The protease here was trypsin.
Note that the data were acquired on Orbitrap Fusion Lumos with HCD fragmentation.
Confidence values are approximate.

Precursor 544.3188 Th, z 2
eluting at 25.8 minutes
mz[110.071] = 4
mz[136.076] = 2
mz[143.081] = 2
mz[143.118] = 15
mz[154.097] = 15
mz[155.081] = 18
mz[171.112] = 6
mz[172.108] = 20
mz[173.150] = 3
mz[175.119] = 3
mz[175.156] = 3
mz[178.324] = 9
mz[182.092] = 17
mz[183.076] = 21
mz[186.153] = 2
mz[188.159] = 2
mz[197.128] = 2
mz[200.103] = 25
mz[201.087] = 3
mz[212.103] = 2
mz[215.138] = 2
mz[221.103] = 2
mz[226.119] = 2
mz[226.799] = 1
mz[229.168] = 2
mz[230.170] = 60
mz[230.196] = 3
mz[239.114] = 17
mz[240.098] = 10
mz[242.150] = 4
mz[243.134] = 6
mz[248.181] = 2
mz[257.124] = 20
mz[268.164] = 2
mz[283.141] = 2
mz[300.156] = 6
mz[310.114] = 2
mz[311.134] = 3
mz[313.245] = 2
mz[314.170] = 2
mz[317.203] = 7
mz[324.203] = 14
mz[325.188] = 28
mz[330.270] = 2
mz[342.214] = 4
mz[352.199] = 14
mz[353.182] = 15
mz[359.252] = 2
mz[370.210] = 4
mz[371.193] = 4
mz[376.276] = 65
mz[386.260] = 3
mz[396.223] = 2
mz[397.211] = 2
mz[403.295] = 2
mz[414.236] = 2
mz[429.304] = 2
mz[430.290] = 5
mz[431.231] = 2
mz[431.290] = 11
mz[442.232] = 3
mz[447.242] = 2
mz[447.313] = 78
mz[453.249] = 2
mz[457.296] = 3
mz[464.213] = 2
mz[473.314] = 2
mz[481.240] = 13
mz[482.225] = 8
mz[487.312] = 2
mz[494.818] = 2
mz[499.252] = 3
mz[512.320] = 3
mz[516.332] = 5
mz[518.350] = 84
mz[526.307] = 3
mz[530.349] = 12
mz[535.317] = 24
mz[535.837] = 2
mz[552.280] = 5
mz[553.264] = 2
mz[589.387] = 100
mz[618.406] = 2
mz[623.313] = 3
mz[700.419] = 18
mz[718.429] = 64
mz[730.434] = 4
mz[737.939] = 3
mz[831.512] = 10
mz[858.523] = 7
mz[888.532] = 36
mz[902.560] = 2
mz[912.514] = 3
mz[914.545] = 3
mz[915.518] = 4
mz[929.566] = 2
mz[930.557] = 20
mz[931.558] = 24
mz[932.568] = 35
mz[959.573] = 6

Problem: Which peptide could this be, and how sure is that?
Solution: QAGLEAAAK(tmt) [99%]

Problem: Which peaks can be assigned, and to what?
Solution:
376.28,y1
447.31,y2
518.35,y3
589.39,y4
718.43,y5
831.51,y6
888.53,y7
959.57,y8
200.10,b2
257.12,b3
370.21,b4
499.25,b5
359.25,y1-NH3
429.30,y2-H2O
430.29,y2-NH3
700.42,y5-H2O
182.09,b2-H2O
183.08,b2-NH3
239.11,b3-H2O
240.10,b3-NH3
352.20,b4-H2O
353.18,b4-NH3
481.24,b5-H2O
482.23,b5-NH3
552.28,b6-H2O
553.26,b6-NH3
623.31,b7-H2O
172.11,a2
342.21,a4
535.32,precursor-H2O++
143.08,AA internal
143.12,GL-CO internal
171.11,GL internal
201.09,EA internal
215.14,LE-CO internal
242.15,AGL internal
243.13,LE internal
300.16,GLE internal
314.17,LEA internal
371.19,AGLE internal
230.17,tag ion

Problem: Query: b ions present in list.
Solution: b2, b3, b4 and b5.

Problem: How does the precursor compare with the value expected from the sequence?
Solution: Expected m/z 544.3191; deviation -0.5 ppm.